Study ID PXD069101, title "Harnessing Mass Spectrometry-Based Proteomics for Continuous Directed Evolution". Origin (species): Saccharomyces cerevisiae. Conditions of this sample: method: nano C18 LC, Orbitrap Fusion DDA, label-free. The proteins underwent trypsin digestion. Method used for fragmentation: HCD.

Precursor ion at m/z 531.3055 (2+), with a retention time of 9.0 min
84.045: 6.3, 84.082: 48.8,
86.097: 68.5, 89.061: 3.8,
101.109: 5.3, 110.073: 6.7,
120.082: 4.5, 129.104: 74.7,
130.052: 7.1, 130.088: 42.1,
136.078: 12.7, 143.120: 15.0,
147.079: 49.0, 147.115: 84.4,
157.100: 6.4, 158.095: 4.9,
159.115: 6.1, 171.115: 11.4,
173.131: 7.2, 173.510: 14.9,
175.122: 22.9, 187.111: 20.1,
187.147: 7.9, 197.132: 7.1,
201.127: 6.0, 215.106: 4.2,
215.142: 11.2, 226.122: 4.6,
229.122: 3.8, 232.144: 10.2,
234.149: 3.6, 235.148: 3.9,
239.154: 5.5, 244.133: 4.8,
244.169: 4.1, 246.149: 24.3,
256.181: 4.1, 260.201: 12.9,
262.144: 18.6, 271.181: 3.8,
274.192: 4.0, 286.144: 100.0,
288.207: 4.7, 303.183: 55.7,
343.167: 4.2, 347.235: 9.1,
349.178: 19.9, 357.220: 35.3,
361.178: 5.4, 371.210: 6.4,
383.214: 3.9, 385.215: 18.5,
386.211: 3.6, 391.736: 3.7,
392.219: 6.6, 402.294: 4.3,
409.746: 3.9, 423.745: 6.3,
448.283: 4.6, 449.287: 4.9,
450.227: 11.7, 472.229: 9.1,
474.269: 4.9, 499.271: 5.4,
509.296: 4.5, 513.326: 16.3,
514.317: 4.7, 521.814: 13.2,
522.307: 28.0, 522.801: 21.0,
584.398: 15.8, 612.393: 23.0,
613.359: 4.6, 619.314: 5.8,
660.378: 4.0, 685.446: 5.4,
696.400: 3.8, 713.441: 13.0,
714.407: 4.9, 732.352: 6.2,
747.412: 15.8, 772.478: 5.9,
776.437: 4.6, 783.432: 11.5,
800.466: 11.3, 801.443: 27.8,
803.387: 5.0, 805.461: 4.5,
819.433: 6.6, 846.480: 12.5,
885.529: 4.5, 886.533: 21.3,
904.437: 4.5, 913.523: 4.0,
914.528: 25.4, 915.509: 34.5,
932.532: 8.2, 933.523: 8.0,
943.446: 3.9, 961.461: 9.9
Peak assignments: imm(K-NH3) = 84.08, imm(L/I) = 86.10, imm(K) = 101.11, y1-H2O = 129.10, y1-NH3 = 130.09, y1 = 147.12, y2-H2O = 244.13, y2 = 262.14, y3 = 349.18, b7^2 = 357.22, b8-H2O^2 = 391.74, y4 = 450.23, b5 = 513.33, prec-H2O^2 = 522.31, prec-NH3^2 = 522.80, a6 = 584.40, b6 = 612.39, a7 = 685.45, b7 = 713.44, b9 = 915.51
Candidate: RGVLSVTSDK
Confidence: 90%
Modifications: none; Chemical formula: C44H80N14O16; Calculated mass: 1060.5877 Da; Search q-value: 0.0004; Precursor neutral mass: 1060.596 Da; Order taken from the database: R1-S5
Probably mixed in: VRDQITSLK, charge 2, m/z 530.32; its peaks: b2 = 256.18, y2 = 260.20, y3 = 347.24, b3 = 371.21, y4 = 448.28, b4 = 499.27, b8 = 913.52